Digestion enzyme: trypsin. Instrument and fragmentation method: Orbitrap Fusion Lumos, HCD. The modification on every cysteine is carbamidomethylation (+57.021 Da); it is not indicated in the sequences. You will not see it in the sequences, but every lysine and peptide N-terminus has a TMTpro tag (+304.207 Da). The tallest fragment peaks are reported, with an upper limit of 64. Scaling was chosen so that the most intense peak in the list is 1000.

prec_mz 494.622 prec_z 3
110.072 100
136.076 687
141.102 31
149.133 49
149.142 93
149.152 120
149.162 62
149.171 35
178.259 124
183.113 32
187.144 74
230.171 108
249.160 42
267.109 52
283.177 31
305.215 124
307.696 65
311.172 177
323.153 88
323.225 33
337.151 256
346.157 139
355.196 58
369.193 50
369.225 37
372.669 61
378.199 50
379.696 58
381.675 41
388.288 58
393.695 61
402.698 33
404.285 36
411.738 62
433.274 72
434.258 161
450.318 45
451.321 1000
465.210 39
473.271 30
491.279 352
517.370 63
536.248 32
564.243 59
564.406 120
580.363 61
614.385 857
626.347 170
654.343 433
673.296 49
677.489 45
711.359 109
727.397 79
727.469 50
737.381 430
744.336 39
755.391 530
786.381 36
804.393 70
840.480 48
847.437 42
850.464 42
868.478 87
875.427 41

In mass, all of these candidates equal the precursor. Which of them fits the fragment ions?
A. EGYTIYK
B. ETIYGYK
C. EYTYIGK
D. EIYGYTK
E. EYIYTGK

Answer: A, EGYTIYK.

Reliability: high
Interpreted peaks: 451.32 y1, 614.39 y2, 136.08 imm Y, 755.39 b4, 654.34 b3, 737.38 b4-H2O, 491.28 b2, 626.35 a3, 434.26 b1, 305.22 cleaved tag, 868.48 b5, 727.40 a4, 307.70 y2^2+, 727.47 y3, 840.48 a5, 850.46 b5-H2O, 473.27 b2-H2O